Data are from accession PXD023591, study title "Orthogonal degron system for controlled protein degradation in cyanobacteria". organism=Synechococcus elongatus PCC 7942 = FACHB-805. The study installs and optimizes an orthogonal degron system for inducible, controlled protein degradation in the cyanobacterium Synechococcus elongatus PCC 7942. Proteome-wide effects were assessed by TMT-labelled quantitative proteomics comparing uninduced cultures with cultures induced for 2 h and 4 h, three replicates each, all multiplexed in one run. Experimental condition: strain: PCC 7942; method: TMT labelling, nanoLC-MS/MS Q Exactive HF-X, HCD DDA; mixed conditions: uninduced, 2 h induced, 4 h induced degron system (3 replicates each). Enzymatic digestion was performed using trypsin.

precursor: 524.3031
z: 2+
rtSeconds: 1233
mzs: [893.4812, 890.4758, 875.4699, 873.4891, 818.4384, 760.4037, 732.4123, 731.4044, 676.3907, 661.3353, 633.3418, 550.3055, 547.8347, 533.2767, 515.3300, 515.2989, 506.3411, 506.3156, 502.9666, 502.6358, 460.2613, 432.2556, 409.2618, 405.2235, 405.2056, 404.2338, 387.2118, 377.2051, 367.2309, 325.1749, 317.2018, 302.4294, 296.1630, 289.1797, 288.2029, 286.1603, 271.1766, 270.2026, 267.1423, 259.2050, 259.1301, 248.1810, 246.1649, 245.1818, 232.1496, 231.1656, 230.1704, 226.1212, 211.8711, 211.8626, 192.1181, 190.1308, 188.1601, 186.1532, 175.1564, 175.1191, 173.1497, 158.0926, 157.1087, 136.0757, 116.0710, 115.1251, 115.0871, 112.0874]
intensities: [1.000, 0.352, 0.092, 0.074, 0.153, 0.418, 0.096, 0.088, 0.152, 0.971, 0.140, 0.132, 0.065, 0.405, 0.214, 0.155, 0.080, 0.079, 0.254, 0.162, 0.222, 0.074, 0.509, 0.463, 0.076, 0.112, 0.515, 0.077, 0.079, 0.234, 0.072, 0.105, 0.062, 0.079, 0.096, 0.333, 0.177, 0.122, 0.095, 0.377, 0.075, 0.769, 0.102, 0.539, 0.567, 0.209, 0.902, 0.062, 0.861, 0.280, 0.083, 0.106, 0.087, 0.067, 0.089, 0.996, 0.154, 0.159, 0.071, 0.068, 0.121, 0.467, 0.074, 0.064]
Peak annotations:
- 175.1191: y1 +R
- 288.2029: y2 +L
- 515.3300: y4 +QV
- 731.4044: y6 +SE
- 317.2018: b1 +(tmt)-S
- 404.2338: b2 +S
- 533.2767: b3 +E
- 661.3353: b4 +Q
- 760.4037: b5 +V
- 873.4891: b6 +L
- 157.1087: y1-H2O
- 158.0926: y1-NH3
- 271.1766: y2-NH3
- 633.3418: a4
- 732.4123: a5
- 515.2989: prec-H2O++
- 112.0874: imm. R-NH3
- 230.1704: tag ion
Best match: (tmt)-SSEQVLR (confidence 99%)
PTMs: a TMT 6/10/11-plex tag on the N-terminus
Calculated mass: 1046.5923 Da
Neutral mass: 1046.592 Da
Order taken from the database: none